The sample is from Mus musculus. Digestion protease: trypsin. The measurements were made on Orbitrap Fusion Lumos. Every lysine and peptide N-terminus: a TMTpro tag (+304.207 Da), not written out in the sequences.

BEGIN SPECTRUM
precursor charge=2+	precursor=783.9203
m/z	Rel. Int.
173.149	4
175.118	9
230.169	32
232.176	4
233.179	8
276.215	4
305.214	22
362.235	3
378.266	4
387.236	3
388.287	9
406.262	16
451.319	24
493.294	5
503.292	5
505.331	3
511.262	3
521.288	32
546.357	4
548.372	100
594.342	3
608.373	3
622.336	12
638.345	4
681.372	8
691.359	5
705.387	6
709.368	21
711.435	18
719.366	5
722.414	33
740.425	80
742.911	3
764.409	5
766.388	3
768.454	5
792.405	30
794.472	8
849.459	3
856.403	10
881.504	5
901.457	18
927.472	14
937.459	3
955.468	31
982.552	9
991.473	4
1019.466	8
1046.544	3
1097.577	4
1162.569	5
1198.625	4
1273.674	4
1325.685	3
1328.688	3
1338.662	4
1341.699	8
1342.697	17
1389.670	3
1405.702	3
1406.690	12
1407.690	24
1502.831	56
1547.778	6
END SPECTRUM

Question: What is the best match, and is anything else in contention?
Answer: TDTSM(+15.99)YPK
Estimated confidence: almost certain, 99%
Competing matches: n/a

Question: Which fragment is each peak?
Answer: intact tag (305.21), a1 (378.27), b1 (406.26), y1 (451.32), a2 (493.29), b2 (521.29), y2 (548.37), a3 (594.34), b3 (622.34), a4 (681.37), b4-H2O (691.36), b4 (709.37), y3 (711.44), b5-CH4SO (792.41), y4-CH4SO (794.47), b5 (856.40), y5-CH4SO (881.50), b6-CH4SO (955.47), y6-CH4SO (982.55), a6 (991.47), b6 (1019.47), y6 (1046.54), y7-CH4SO (1097.58)